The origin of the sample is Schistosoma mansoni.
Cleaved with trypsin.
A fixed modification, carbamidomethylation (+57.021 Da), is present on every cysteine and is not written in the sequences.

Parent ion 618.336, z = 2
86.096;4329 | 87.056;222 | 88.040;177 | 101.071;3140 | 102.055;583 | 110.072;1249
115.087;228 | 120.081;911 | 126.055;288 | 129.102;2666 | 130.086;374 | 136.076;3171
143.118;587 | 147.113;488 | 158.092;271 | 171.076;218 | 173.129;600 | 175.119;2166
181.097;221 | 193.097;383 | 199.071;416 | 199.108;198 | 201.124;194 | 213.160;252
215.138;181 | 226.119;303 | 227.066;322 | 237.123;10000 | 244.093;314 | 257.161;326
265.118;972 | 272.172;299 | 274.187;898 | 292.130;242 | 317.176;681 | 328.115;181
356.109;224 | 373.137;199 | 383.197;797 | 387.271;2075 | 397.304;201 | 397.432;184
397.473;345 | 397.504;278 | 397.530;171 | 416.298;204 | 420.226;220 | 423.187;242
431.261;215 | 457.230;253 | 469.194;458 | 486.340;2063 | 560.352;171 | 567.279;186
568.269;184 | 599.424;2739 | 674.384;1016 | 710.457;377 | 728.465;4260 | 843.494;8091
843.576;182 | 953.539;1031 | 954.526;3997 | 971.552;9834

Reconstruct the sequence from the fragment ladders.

The 2+ precursor at m/z 618.336 corresponds to a neutral mass of 1234.657 Da.

Start at 19.018 (water plus a proton) and follow the y series from the C-terminus:
y1 175.119: +156.101 = R
y2 274.187: +99.068 = V
y3 387.271: +113.084 = L/I
y4 486.340: +99.069 = V
y5 599.424: +113.084 = L/I
y6 728.465: +129.041 = E
y7 843.494: +115.029 = D
y8 971.552: +128.058 = Q
From: last y ion; to: whole peptide (MH+); difference: 264.11 = a gap that may be T + Y (this step gives no order)

From these steps alone: [264.11 Da]QDELVLVR. I and L are not distinguished.

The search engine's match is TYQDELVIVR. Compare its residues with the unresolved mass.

- TY: calculated 264.111, observed 264.11
Total: 1234.656 Da calculated, 1234.657 Da from the precursor.

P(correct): 99%
Assignments: a2 (237.123), y8 (971.552), y7 (843.494), L/I immonium (86.096), y6 (728.465), y8-NH3 (954.526), Y immonium (136.076), Q immonium (101.071), y5 (599.424), y1 (175.119), y3 (387.271), y4 (486.340), y8-H2O (953.539), b2 (265.118), y2 (274.187), E immonium (102.055), y6-H2O (710.457), y2-NH3 (257.161), internal QD (244.093), y1-NH3 (158.092), internal DELV (457.230), internal LV (213.160), internal YQ (292.130), internal QDE (373.137), D immonium (88.040)